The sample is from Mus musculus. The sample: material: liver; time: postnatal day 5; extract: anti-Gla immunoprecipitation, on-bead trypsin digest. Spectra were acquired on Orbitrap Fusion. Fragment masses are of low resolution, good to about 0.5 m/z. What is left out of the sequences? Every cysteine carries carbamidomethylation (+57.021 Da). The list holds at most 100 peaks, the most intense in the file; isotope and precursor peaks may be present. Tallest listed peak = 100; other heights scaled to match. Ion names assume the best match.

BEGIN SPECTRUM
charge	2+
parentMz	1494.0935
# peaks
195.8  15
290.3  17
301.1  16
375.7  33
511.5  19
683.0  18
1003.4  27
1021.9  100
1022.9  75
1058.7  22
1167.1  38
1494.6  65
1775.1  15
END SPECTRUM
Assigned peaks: none made
ID: no reliable match